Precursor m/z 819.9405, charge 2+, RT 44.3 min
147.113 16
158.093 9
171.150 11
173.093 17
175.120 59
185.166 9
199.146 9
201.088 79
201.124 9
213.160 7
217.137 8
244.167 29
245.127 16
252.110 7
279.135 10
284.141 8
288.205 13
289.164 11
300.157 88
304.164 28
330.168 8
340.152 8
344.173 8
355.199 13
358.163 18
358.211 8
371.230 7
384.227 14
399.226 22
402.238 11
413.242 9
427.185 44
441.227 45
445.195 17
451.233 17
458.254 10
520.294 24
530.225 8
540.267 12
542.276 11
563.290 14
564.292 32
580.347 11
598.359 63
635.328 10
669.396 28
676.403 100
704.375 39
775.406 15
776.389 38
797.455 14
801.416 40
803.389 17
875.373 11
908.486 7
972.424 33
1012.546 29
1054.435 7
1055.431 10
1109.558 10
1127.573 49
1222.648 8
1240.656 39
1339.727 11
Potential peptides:
  AEVVLDSQQAPVGTPK 99%
PTMs: none; Elemental formula: C71H119N19O25; Calculated monoisotopic mass: 1637.8625 Da; Precursor error: +2.4 ppm; Bonds covered: 11 of 15; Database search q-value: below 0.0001; Taxon: Zalophus californianus; Precursor neutral mass: 1637.866 Da; Stretches of unproven order: A1-E2, S7-Q8, P11-V12, G13-T14
Peak annotations:
147.11  y1
171.15  internal VV-CO
173.09  a2
185.17  internal VL-CO
199.15  internal VV
201.09  b2
213.16  internal VL
244.17  y2
300.16  b3
355.20  internal PVGT
371.23  a4
384.23  y4-H2O
399.23  b4
402.24  y4
564.29  y11^2+
580.35  y6-H2O
598.36  y6
669.40  y7
797.46  y8
908.49  y9-NH3
1012.55  y10
1109.56  y11-H2O
1127.57  y11
1222.65  y12-H2O
1240.66  y12
1339.73  y13

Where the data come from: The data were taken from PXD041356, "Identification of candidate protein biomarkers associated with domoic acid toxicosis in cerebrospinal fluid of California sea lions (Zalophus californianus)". The material is from Zalophus californianus. Experimental condition: material: cerebrospinal fluid; setting: stranded animals in rehabilitation, collected post-mortem. Digest: trypsin. Instrument = Orbitrap Fusion Lumos.